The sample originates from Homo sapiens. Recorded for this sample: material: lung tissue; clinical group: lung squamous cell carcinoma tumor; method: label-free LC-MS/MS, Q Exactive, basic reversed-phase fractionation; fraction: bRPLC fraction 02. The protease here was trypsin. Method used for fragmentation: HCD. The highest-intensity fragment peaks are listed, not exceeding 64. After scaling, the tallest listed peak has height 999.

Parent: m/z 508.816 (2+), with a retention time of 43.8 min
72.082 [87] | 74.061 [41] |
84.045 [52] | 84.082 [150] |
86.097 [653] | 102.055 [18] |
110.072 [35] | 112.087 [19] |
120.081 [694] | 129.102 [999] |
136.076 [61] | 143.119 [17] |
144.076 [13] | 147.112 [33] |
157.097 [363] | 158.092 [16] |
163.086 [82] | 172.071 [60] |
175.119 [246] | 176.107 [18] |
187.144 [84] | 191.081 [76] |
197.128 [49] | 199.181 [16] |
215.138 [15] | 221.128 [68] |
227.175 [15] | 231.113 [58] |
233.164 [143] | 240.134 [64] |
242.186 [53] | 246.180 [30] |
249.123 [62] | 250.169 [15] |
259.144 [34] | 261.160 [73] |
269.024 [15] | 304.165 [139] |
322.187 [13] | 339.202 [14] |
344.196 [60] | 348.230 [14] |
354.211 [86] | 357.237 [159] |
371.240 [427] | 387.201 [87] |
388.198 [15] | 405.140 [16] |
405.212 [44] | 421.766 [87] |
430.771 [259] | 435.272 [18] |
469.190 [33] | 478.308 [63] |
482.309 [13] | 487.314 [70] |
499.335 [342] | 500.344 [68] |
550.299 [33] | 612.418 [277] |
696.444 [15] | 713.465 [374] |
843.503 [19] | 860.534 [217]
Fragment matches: a1+ = 129.102, imm. F = 120.081, imm. L/I = 86.097, y3+ = 371.240, y6+ = 713.465, b1+ = 157.097, y4+ = 499.335, y5+ = 612.418, y7++ = 430.771, y1+ = 175.119, y7+ = 860.534, y6++ = 357.237, imm. K-NH3 = 84.082, b2+ = 304.165, b3-H2O+ = 387.201, imm. V = 72.082, y3-NH3+ = 354.211, int. TL-CO = 187.144, int. FT-CO = 221.128, int. FT = 249.123, int. FT-H2O = 231.113, int. LK = 242.186, int. PV = 197.128, b3+ = 405.212, imm. T = 74.061, imm. R-NH3 = 112.087, y7-NH3+ = 843.503, y1-NH3+ = 158.092, y4++ = 250.169, int. TL = 215.138, y6-NH3+ = 696.444, y6-H2O++ = 348.230, y4-NH3+ = 482.309
Rank 1: [Carbamyl]-IFTLKPVR
Probability correct: 99%
Calculated monoisotopic mass: 1015.6179 Da
Explained intensity: 82%
Backbone bonds with an ion: 6 of 7
Taxon: Homo sapiens